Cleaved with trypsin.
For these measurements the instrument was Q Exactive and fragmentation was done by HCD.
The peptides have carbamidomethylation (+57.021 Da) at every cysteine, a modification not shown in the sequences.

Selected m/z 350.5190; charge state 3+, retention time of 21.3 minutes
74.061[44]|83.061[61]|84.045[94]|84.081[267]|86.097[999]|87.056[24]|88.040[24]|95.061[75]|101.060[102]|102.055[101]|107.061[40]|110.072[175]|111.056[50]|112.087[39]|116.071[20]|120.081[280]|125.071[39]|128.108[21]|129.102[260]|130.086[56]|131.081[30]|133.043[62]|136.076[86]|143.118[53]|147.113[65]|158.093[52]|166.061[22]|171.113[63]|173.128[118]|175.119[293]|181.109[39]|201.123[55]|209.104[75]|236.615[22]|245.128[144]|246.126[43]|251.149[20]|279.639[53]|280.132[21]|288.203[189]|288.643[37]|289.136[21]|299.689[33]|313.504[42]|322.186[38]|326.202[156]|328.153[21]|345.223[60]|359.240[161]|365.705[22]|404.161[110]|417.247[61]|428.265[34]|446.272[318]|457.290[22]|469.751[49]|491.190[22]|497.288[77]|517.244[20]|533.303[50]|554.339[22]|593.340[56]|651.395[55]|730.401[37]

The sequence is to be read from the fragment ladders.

Given a precursor m/z of 350.5190 and a charge of 3+, the neutral mass equals 1048.535 Da.

Stepping through the y ions from the C-terminus, beginning from water plus a proton (19.018):
y1 175.119: +156.101 = R
y2 288.203: +113.084 = L/I
y3 359.240: +71.037 = A
y4 446.272: +87.032 = S
y5 533.303: +87.031 = S
Delta (MH+ - last y): 516.24 = unidentified residues

b-ion series, N-terminus onward, starting at 1.007 (a proton):
b2 289.136: +288.129 = a gap consistent with C(+57.02) + K
b3 404.161: +115.025 = D
b4 517.244: +113.083 = L/I

That gives [gap 288.129]DLSSALR; these steps do not settle the rest. L = Leu or Ile.

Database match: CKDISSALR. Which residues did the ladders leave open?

288.129 Da is C[+57.0215]K, whose residues add up to 288.126.
The peptide's calculated mass is 1048.534 Da.

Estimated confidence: 98%
Ions assigned: immonium K-NH3 at 84.081, immonium L/I at 86.097, immonium D at 88.040, immonium R-NH3 at 112.087, a1 at 133.043, y1-NH3 at 158.093, y1 at 175.119, y2 at 288.203, b2 at 289.136, y3 at 359.240, b3 at 404.161, y4-H2O at 428.265, y4 at 446.272, b4 at 517.244, y5 at 533.303
Likely interfering peptide: IHAHFTGLR, charge 3, m/z 351.20; its peaks: b2 at 251.149, b3 at 322.186, y3 at 345.223, y5 at 593.340, y6 at 730.401